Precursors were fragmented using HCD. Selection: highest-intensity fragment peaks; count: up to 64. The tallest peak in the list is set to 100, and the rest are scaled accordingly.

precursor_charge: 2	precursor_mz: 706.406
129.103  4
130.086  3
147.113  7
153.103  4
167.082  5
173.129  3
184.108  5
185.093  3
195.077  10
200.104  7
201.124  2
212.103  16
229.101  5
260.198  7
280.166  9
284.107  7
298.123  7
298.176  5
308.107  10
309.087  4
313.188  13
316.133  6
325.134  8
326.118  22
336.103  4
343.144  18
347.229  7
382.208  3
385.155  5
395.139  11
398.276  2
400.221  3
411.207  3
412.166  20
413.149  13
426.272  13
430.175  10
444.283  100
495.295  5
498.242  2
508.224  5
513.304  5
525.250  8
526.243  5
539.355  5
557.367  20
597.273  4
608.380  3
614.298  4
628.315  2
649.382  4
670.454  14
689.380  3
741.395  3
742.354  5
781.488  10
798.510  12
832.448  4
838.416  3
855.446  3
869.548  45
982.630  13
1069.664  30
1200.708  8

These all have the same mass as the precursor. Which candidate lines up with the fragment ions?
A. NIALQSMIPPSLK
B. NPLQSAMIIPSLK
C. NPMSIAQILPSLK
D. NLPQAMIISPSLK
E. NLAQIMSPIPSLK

(C)
b and y ions with a match: 5 for A, 11 for B, 18 for C, 5 for D and 7 for E.

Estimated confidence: 99%
Identified fragments:
  129.103 y1-H2O
  130.086 y1-NH3
  147.113 y1
  167.082 PS-H2O internal
  173.129 SI-CO internal
  184.108 a2
  185.093 PS internal
  195.077 b2-NH3
  200.104 AQ internal
  201.124 SI internal
  212.103 b2
  229.101 PM internal
  260.198 y2
  280.166 LPS-H2O internal
  298.123 PMS-H2O internal
  298.176 LPS internal
  313.188 IAQ internal
  316.133 PMS internal
  325.134 b3-H2O
  326.118 b3-NH3
  343.144 b3
  347.229 y3
  400.221 SIAQ internal
  412.166 b4-H2O
  413.149 b4-NH3
  426.272 y4-H2O
  430.175 b4
  444.283 y4
  525.250 b5-H2O
  539.355 y5-H2O
  557.367 y5
  597.273 b6-NH3
  614.298 b6
  628.315 PMSIAQ internal
  649.382 y12 2+
  670.454 y6
  742.354 b7
  781.488 y7-NH3
  798.510 y7
  838.416 b8-NH3
  855.446 b8
  869.548 y8
  982.630 y9
  1069.664 y10
  1200.708 y11